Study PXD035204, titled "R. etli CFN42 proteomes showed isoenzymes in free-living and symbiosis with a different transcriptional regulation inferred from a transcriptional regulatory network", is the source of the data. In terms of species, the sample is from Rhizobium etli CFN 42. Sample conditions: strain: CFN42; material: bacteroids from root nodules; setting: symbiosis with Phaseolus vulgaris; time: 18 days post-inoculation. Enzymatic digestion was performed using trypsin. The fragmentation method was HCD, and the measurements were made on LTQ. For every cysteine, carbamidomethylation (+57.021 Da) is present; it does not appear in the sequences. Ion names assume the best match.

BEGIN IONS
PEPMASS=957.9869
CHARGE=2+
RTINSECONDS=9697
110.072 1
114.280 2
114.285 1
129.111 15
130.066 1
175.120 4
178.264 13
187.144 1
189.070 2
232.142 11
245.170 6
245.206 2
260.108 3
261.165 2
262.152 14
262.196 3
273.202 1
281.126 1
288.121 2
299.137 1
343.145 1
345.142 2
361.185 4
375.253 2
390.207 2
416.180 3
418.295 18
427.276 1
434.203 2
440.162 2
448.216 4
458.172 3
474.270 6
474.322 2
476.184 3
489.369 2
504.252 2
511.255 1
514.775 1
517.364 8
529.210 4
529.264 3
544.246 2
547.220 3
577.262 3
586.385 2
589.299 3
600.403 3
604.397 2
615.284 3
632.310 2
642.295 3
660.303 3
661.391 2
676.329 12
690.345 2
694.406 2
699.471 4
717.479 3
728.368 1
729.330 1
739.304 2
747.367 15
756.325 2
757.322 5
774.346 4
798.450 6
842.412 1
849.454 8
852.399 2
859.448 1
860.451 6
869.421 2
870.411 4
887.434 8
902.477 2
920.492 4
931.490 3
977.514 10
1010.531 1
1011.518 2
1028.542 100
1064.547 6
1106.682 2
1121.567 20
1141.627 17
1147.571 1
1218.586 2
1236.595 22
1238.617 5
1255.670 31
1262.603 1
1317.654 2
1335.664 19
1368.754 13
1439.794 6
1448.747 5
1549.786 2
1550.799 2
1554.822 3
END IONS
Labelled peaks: 175.120: y1 | 262.152: y2 | 448.216: y4 | 577.262: y5 | 690.345: y6 | 747.367: y7 | 860.451: y8 | 931.490: y9 | 1028.542: y10 | 514.775: y10^2+ | 1141.627: y11 | 1255.670: y12 | 1368.754: y13 | 1439.794: y14 | 1554.822: y15 | 189.070: b2 | 260.108: b3 | 476.184: b5 | 547.220: b6 | 660.303: b7 | 774.346: b8 | 887.434: b9 | 1010.531: y10-H2O | 1011.518: y10-NH3 | 343.145: b4-H2O | 458.172: b5-H2O | 529.210: b6-H2O | 642.295: b7-H2O | 757.322: b8-NH3 | 869.421: b9-H2O | 870.411: b9-NH3 | 632.310: a7 | 288.121: int(ATD) | 345.142: int(GATD)
Ranking: {"MGATDALNLPAIGLEADSR": "very strong"}
Modifications: none | Bonds covered: 16 of 18 | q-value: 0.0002 | Organism: Rhizobium etli | Neutral mass: 1913.959 Da | Order taken from the database: M1-G2, A16-D17